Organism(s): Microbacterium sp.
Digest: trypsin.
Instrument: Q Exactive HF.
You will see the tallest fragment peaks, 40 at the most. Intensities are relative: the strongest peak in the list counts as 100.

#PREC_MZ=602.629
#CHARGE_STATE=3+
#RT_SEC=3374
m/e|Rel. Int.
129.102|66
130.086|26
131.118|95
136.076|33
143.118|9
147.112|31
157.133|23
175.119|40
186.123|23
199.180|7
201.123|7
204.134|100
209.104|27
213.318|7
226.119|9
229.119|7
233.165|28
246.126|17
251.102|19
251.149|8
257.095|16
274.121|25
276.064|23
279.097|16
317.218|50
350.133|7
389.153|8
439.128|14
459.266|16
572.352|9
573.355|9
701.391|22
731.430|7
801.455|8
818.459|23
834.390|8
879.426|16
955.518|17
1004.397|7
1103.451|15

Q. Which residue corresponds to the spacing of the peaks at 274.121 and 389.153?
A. That is a gap of 115.032, so it matches aspartate (D) (residue mass 115.027).

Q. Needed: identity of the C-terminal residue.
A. K, that is, lysine.

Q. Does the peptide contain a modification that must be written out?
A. Yep: carbamidomethylation on C2.

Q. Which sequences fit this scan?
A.
  LC[+57.0215]DYADLHSSDVIIGK [99%]

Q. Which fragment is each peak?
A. 129.102: y1-H2O, 130.086: y1-NH3, 136.076: imm(Y), 147.112: y1, 186.123: y2-H2O, 204.134: y2, 246.126: a2, 274.121: b2, 317.218: y3, 350.133: DYA internal, 389.153: b3, 439.128: C[+57.0215]DY internal, 731.430: y7, 818.459: y8, 955.518: y9

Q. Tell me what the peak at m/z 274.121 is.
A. m/z 274.121: b2, the first 2 residues (LC), charge 1+.

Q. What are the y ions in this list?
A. y1, y2, y3, y7, y8 and y9.

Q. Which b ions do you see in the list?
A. b2 and b3.

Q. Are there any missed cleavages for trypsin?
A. None were missed.